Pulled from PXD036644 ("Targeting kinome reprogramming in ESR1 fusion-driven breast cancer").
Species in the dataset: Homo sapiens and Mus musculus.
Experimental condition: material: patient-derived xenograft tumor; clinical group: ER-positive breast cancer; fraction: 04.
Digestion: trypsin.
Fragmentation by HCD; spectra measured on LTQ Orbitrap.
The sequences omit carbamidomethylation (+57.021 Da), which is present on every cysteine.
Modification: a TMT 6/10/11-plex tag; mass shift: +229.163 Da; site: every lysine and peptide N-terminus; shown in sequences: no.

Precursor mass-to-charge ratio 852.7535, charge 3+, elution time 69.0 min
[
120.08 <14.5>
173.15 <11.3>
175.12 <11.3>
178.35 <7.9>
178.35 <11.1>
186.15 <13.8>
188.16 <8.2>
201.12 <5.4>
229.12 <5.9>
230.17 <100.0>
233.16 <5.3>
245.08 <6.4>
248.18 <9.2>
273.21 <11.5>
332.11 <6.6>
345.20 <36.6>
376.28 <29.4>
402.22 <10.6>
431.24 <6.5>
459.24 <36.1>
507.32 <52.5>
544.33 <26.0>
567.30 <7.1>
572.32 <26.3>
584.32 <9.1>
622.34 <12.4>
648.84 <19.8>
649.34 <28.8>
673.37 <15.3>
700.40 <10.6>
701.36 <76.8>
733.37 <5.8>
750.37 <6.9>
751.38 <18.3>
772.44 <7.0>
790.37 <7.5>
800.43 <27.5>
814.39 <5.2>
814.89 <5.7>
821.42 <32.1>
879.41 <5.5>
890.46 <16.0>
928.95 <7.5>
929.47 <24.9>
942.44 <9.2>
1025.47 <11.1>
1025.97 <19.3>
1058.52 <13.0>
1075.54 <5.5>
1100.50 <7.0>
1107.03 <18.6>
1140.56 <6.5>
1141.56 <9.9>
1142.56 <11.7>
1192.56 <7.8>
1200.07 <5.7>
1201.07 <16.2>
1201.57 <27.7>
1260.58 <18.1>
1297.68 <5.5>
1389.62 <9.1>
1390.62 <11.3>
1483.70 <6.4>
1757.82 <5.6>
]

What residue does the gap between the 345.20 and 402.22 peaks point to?
A difference of 57.02 is observed; it matches glycine (G), residue mass 57.02.

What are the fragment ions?
Imm-F 120.08; EV-CO internal 201.12; EV internal 229.12; whole tag 230.17; DE internal 245.08; ESD internal 332.11; b1 345.20; y1 376.28; b2 402.22; a3 431.24; b3 459.24; y2 507.32; a4 544.33; b4 572.32; y7 2+ 584.32; y3 622.34; y8 2+ 648.84; y8 2+ iso1 649.34; a5 673.37; b5 701.36; y4-H2O 733.37; y4 751.38; a6 772.44; b6 800.43; y11 2+ 814.39; y11 2+ iso1 814.89; y5-NH3 890.46; b7 929.47; b16 2+ 1025.47; b16 2+ iso1 1025.97; b8 1058.52; b10 1260.58; b11 1389.62; b11 iso1 1390.62

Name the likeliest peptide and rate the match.
1. DGGIEVEESDEFIREDMK (very strong)

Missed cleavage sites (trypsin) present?
1 missed, following R14.

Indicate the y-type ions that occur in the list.
y1, y2, y3, y4, y7, y8 and y11.